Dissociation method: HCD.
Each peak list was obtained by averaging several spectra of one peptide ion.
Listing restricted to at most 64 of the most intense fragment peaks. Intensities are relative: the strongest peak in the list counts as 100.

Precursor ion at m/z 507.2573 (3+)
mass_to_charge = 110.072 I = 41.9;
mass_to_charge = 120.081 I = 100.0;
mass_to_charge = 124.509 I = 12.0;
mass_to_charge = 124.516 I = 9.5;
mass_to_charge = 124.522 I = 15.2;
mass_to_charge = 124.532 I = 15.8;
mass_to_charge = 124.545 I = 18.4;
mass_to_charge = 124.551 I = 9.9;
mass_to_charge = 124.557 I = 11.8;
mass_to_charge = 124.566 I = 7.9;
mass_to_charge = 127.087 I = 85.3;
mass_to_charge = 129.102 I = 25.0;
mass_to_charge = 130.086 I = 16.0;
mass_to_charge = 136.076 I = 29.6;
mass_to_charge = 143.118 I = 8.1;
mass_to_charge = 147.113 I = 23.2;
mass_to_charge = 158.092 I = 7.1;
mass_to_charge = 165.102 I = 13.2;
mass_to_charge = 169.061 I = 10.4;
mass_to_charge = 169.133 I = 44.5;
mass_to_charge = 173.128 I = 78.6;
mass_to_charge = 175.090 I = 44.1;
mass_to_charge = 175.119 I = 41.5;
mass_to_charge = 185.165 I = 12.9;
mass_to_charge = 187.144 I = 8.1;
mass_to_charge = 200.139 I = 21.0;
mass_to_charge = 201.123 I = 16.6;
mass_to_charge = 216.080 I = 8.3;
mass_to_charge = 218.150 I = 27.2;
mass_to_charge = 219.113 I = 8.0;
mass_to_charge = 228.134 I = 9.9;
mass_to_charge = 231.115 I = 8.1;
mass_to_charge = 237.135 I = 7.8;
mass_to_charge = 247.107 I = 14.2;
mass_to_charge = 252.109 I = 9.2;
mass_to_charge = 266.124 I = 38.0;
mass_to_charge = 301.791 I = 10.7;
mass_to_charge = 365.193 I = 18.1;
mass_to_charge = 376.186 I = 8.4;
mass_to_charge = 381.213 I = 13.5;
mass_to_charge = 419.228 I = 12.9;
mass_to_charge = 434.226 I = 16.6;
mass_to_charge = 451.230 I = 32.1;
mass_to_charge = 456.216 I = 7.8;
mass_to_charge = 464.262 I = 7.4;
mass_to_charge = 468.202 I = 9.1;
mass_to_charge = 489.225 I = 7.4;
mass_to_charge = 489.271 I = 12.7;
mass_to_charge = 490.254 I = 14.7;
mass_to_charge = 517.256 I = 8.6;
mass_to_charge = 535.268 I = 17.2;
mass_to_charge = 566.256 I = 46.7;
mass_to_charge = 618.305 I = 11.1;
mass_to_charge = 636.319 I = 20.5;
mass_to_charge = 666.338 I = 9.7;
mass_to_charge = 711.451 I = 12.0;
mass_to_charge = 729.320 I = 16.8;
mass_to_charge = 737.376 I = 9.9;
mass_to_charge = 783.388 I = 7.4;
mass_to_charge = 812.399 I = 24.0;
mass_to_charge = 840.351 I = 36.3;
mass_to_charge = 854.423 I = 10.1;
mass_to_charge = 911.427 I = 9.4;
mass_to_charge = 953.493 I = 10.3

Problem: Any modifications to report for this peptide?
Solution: Nope.

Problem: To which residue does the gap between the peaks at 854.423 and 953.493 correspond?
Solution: Gap: 99.070 | Match: valine (V) | Residue mass: 99.068

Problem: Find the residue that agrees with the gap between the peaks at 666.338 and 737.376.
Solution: Spacing 71.038 -> alanine (A), residue mass 71.037.

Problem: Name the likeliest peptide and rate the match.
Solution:
1. AMGAHVVAFTTSEAK, confident

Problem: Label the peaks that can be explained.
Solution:
110.07 Imm-H
120.08 Imm-F
129.10 y1-18
130.09 y1-17
147.11 y1
175.09 a2
200.14 y2-18
201.12 y2-17
218.15 y2
266.12 internal-GAH
365.19 internal-GAHV
419.23 internal-VAFT
434.23 y4
468.20 b5
517.26 y5-18
535.27 y5
618.31 y6-18
636.32 y6
666.34 b7
737.38 b8
783.39 y7
854.42 y8
953.49 y9

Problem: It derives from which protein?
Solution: Aldehyde reductase YahK (yahK, P75691), residues 196 to 210.

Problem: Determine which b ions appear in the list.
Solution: b5, b7 and b8.

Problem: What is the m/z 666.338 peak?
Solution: You are looking at b7 at m/z 666.338, which corresponds to the first 7 residues (AMGAHVV), charge 1+.

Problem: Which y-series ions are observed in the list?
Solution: y1, y2, y4, y5, y6, y7, y8 and y9.